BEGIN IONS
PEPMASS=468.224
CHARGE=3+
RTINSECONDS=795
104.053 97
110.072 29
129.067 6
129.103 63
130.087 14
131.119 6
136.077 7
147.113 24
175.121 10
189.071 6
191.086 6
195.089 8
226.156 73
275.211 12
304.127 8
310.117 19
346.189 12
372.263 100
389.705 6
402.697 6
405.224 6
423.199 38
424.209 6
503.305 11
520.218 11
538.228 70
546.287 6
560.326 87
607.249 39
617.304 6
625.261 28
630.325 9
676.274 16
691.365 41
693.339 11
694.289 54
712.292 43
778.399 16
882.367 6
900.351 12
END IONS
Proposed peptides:
#1 HGDLDSSMGMPKK - very high
Calculated mass: 1401.6381 Da; Matched intensity: 90%; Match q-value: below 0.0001; From protein: Cytochrome C (C3Y92_05095, A0A4P6HHP7)
Labelled peaks: 104.05: imm. M | 110.07: imm. H | 129.10: y1-H2O | 130.09: y1-NH3 | 147.11: y1 | 189.07: int MG | 195.09: b2 | 226.16: int PK | 275.21: y2 | 304.13: b6-H2O++ | 310.12: b3 | 346.19: y6++ | 372.26: y3 | 389.71: y7++ | 423.20: b4 | 424.21: y8-H2O++ | 503.31: y4 | 520.22: b5-H2O | 538.23: b5 | 560.33: y5 | 607.25: b6-H2O | 625.26: b6 | 691.37: y6 | 694.29: b7-H2O | 712.29: b7 | 778.40: y7 | 900.35: b9

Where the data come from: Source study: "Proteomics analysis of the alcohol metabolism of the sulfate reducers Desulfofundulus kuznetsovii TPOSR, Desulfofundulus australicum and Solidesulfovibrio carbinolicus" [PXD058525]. Experimental condition: material: cells; genotype: wild type; treatment: electron donor: methanol; dose: 20 mM; medium: sulfate basal medium with cobalt and vitamin B12; time: mid-exponential phase. Cleaved with trypsin. Spectra were recorded on Orbitrap Exploris 480 using HCD fragmentation.